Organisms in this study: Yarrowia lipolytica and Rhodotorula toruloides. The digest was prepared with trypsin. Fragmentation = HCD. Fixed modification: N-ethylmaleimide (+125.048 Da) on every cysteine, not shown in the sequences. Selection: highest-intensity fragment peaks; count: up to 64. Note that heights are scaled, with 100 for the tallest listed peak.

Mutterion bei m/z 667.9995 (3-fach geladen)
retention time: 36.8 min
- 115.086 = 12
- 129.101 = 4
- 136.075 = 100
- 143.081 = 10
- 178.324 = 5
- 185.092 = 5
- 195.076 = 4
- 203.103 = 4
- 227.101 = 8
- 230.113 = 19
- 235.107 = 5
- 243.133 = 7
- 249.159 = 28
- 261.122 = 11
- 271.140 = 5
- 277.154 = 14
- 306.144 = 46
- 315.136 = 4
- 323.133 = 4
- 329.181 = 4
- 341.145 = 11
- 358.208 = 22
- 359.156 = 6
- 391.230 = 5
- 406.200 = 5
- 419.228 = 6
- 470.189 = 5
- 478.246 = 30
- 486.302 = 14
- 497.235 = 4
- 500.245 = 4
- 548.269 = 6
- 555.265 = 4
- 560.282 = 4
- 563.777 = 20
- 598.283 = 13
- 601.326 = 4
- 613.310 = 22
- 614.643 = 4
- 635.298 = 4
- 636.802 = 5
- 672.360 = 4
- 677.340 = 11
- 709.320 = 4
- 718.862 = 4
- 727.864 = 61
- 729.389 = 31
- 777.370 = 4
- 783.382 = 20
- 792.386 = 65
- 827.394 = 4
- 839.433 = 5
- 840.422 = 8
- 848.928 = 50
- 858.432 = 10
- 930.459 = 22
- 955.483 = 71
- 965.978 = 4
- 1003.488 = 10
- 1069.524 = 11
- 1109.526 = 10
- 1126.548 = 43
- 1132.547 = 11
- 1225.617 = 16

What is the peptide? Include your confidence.
  AAYLETQVGNPEGADKPNK (prob. 0.99)

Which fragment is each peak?
115.086,a2
129.101,y1-H2O
136.075,imm Y
143.081,b2
227.101,internal-PE
230.113,internal-TQ
235.107,internal-AY
243.133,internal-LE
249.159,internal-YL-CO
271.140,internal-VGN
277.154,internal-YL
306.144,b3
323.133,internal-NPE-H2O
329.181,internal-TQV
341.145,internal-NPE
358.208,y3
359.156,internal-ETQ
391.230,a4
419.228,b4
470.189,internal-PEGAD
478.246,y9++
486.302,y4
548.269,b5
555.265,y11-NH3++
563.777,y11++
598.283,internal-PEGADK
601.326,y5
613.310,y12++
672.360,y6
677.340,y13++
718.862,y14-H2O++
727.864,y14++
729.389,y7
777.370,b7
783.382,y15-H2O++
792.386,y15++
840.422,y8-H2O
848.928,y16++
858.432,y8
930.459,y17++
955.483,y9
965.978,y18++
1069.524,y10
1109.526,y11-NH3
1126.548,y11
1225.617,y12

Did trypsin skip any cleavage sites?
No.